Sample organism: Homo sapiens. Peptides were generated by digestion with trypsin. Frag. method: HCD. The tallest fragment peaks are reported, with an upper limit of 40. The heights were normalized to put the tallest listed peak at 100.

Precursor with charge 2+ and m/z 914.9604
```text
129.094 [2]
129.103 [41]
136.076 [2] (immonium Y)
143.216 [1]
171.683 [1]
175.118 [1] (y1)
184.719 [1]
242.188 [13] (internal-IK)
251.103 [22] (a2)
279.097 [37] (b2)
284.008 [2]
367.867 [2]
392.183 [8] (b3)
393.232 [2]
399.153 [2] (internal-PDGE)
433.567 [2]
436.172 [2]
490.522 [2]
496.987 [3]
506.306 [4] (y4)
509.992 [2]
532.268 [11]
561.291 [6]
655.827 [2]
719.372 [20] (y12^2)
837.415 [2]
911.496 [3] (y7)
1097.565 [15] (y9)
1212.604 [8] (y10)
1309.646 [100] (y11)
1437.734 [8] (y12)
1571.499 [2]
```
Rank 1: DYIKPDGEYLELFAR [near certain, 99%]
Formula: C85H125N19O26 | Calculated monoisotopic mass: 1827.9043 Da | Bonds covered: 8 of 14 | Protein match: N(6)-adenine-specific methyltransferase METTL4 (METTL4, Q8N3J2) | Location: 429-443 | Order not fixed by the main ion series: D1-Y2, G7-E8, Y9-E11, L12-A14